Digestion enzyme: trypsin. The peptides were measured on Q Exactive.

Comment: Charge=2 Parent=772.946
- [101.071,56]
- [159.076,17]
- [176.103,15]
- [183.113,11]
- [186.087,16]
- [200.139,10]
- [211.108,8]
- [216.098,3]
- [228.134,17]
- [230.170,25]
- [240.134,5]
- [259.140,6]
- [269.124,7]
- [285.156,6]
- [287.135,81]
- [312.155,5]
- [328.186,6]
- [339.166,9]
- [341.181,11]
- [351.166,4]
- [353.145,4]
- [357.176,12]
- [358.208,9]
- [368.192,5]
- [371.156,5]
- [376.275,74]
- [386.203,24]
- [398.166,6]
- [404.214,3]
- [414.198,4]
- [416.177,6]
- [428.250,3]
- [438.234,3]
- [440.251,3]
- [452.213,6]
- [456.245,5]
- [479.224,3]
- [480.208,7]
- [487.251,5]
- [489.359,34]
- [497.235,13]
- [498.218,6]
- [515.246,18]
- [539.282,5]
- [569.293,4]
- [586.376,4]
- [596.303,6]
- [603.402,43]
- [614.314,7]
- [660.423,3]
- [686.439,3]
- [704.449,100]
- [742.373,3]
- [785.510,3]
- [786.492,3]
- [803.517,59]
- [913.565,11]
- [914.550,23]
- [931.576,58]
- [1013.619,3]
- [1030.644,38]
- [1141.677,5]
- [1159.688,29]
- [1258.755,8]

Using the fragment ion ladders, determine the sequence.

For precursor m/z 772.946 and charge 2+: neutral mass 1543.877 Da.

In the y series, reading runs from the C-terminus and begins at water plus a proton (19.018):
y1 376.275: +357.257 = K(+229.16)
y2 489.359: +113.084 = L/I
y3 603.402: +114.043 = N
y4 704.449: +101.047 = T
y5 803.517: +99.068 = V
y6 931.576: +128.059 = Q
y7 1030.644: +99.068 = V
y8 1159.688: +129.044 = E
y9 1258.755: +99.067 = V
Beyond the last y ion, up to the whole peptide (MH+): 286.13 = a stretch that the mass alone does not identify

Reading the b ions from the N-terminus, with a proton (1.007) as the start:
b2 159.076: +158.069 = a gap consistent with A + S, or G + T
b3 287.135: +128.059 = Q
b4 386.203: +99.068 = V
b5 515.246: +129.043 = E
b6 614.314: +99.068 = V
b7 742.373: +128.059 = Q

The steps fix <158.069>QVEVQVTNLK(tmt), where a mass stands for residues that they leave open. Any L could be I.

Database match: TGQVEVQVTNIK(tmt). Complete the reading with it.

158.069 Da is TG, whose residues add up to 158.069.
Calculated mass 1543.877 Da; observed 1543.877 Da.

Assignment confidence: firm, 99%
Marked peaks: 101.071 (imm. Q) | 159.076 (b2) | 186.087 (internal GQ) | 200.139 (internal QV-CO) | 216.098 (internal TN) | 228.134 (internal QV) | 230.170 (whole tag) | 259.140 (a3) | 269.124 (b3-H2O) | 285.156 (internal GQV) | 287.135 (b3) | 328.186 (internal VEV) | 339.166 (internal QVE-H2O) | 357.176 (internal QVE) | 358.208 (a4) | 368.192 (b4-H2O) | 376.275 (y1) | 386.203 (b4) | 414.198 (internal GQVE) | 428.250 (internal VQVT) | 456.245 (internal QVEV) | 487.251 (a5) | 489.359 (y2) | 497.235 (b5-H2O) | 498.218 (b5-NH3) | 515.246 (b5) | 586.376 (y3-NH3) | 596.303 (b6-H2O) | 603.402 (y3) | 614.314 (b6) | 686.439 (y4-H2O) | 704.449 (y4) | 742.373 (b7) | 785.510 (y5-H2O) | 786.492 (y5-NH3) | 803.517 (y5) | 913.565 (y6-H2O) | 914.550 (y6-NH3) | 931.576 (y6) | 1013.619 (y7-NH3) | 1030.644 (y7) | 1141.677 (y8-H2O) | 1159.688 (y8) | 1258.755 (y9)